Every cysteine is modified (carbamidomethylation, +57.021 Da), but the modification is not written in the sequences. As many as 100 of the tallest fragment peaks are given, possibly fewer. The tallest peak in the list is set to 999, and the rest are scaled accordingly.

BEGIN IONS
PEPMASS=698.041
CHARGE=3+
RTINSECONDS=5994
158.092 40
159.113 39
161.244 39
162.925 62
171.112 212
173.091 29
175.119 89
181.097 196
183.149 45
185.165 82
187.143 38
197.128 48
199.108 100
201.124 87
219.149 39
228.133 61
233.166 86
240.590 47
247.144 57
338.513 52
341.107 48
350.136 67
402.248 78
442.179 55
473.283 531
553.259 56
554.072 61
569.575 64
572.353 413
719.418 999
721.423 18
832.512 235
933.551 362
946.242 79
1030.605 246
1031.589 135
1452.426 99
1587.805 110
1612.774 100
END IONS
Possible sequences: {"IKAEYEGDGVPTIFVAVAGR": "90%"}
Chemical formula: C95H150N24O29; Theoretical neutral mass: 2091.1001 Da; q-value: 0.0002; Precursor neutral mass: 2091.101 Da
Ions assigned: 158.092: y1-NH3+, 171.112: int. VA, 175.119: y1+, 181.097: int. PT-H2O, 197.128: int. VP, 199.108: int. PT, 219.149: int. FV-CO, 228.133: int. VAG, 247.144: int. FV, 350.136: int. YEG, 402.248: y4+, 473.283: y5+, 572.353: y6+, 719.418: y7+, 832.512: y8+, 933.551: y9+, 1030.605: y10+

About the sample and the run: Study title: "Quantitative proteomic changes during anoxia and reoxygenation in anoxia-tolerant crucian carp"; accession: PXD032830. Protein cleavage by trypsin. The instrument used was Q Exactive.